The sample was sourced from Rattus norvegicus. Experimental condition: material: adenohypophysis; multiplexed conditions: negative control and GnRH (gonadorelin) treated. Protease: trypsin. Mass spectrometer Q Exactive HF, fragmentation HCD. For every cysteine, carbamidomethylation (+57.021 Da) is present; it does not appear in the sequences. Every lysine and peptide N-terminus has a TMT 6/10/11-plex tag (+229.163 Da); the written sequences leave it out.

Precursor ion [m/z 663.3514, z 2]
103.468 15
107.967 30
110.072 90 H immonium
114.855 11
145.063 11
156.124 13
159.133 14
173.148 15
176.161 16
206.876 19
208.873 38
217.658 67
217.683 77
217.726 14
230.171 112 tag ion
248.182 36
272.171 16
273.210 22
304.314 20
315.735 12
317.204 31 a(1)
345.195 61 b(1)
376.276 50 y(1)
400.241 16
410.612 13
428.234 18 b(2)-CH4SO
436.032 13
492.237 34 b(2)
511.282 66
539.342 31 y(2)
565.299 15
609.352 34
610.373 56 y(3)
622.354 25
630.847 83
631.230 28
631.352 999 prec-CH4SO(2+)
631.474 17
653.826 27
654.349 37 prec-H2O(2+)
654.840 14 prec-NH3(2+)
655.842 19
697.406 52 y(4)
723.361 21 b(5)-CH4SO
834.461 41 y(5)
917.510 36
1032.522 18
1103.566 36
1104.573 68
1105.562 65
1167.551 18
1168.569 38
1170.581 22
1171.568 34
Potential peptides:
1. DM[+15.9949]HSAYK	99%
Modifications: oxidation on M2
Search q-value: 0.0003
Source protein: U1 small nuclear ribonucleoprotein 70 kDa (Snrnp70, F7FIU1)
Location: 156-162
Neutral mass: 1324.688 Da